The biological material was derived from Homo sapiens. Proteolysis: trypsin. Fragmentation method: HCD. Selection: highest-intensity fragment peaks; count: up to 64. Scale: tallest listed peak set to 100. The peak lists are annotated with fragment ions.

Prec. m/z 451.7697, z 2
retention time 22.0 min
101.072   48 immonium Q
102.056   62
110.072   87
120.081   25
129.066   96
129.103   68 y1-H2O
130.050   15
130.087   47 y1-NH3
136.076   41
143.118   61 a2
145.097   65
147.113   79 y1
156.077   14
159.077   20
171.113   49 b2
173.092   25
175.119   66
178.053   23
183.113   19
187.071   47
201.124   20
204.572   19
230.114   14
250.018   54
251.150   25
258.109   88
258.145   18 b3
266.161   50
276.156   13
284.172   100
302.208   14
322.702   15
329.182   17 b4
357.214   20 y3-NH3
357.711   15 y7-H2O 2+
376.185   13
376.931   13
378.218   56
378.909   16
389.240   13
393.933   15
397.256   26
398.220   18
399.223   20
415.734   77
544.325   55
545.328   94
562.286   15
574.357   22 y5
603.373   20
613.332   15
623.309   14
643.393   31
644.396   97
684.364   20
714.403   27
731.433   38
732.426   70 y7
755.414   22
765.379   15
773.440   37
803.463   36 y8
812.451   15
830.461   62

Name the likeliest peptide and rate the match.
VASASLQVK - 98%

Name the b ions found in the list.
b2, b3 and b4.

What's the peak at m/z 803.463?
The ion at m/z 803.463 is y8, corresponding to the last 8 residues (ASASLQVK), charge 1+.